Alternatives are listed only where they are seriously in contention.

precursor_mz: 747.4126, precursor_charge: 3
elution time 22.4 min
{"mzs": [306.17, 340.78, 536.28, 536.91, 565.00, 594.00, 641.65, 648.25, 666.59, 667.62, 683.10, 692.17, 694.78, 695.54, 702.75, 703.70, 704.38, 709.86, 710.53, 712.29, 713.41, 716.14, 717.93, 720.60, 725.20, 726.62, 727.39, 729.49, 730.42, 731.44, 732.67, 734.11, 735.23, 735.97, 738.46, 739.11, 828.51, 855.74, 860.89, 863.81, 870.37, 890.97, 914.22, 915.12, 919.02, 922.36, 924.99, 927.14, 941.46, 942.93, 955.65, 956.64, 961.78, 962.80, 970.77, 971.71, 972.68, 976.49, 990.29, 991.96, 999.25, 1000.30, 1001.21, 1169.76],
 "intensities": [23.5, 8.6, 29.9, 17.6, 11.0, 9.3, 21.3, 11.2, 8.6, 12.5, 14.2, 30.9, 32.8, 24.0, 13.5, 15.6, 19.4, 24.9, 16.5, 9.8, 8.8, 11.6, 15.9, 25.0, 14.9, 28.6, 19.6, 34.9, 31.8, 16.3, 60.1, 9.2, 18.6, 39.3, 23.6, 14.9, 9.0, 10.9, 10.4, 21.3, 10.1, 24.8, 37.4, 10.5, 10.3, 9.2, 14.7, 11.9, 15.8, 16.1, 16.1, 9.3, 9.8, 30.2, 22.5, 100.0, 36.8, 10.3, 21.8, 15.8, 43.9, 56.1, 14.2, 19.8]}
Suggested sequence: [Carbamidomethyl]-IKDTTNKPVDTSRPTVVSPK 0.50; IK[Carbamidomethyl]DTTNKPVDTSRPTVVSPK 0.15
The doubt is over which residue is modified.
Observed mass: 2239.216 Da
Annotation for the leading candidate: {"594.00": "y11++", "692.17": "y13++", "710.53": "y7-NH3", "863.81": "y16++", "914.22": "y17++", "955.65": "b8 or b17++", "970.77": "y9", "971.71": "y18++", "999.25": "b18++", "1169.76": "b10"}

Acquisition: Species of origin: Staphylococcus aureus subsp. aureus str. Newman. Sample conditions: strain: Newman; material: cells; medium: chemically defined medium without methionine; treatment: methionine addition after methionine deprivation; dose: 10 mM methionine; time: 240 min after methionine addition; method: Orbitrap Elite, label-free. Digestion protease: trypsin. Precursor fragmentation: CID. Low-resolution MS/MS; allow 0.5 m/z on fragment masses.